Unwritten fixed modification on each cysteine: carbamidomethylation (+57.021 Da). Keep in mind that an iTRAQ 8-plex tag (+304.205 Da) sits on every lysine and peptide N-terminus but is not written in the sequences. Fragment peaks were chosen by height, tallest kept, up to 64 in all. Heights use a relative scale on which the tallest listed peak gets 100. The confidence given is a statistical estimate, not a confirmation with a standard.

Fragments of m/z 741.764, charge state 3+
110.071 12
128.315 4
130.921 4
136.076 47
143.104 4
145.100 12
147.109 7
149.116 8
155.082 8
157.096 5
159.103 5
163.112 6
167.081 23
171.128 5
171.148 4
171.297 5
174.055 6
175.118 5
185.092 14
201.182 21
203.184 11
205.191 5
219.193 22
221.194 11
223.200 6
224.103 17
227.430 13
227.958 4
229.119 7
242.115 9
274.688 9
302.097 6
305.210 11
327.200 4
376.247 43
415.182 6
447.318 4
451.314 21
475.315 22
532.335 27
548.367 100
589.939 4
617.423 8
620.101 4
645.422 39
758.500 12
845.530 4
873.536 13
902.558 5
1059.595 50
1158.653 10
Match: AVGLLDADVYGPSIPK - very strong
Modified residues: only the fixed ones
Chemical formula: C88[13C]14H167N23[15N]2O29
Cleavages seen: 12 of 15
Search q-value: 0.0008
Observed mass: 2222.270 Da
Residues whose order the peaks leave open: A7-D8, P12-I14
Interpreted peaks:
| m/z | ion |
|---|---|
| 548.367 | y2+ |
| 1059.595 | b8+ |
| 136.076 | immonium Y |
| 376.247 | b1+ |
| 645.422 | b4+ |
| 532.335 | b3+ |
| 167.081 | PS-H2O internal |
| 475.315 | b2+ |
| 451.314 | y1+ |
| 185.092 | PS internal |
| 873.536 | b6+ |
| 758.500 | b5+ |
| 305.210 | whole tag |
| 1158.653 | b9+ |
| 274.688 | y2++ |
| 617.423 | a4+ |
| 155.082 | GP internal |
| 302.097 | DAD internal |
| 415.182 | LDAD internal |
| 902.558 | y6+ |
| 157.096 | VG internal |
| 845.530 | y5+ |
| 447.318 | a2+ |

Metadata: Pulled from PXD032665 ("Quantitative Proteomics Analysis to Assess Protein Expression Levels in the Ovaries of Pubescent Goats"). The sample analysed here came from Capra hircus. The sample: strain: Anhui white goat; material: ovary; itraq mix: prepubertal and pubertal ovaries. The proteins underwent trypsin digestion. Acquisition instrument: Q Exactive HF.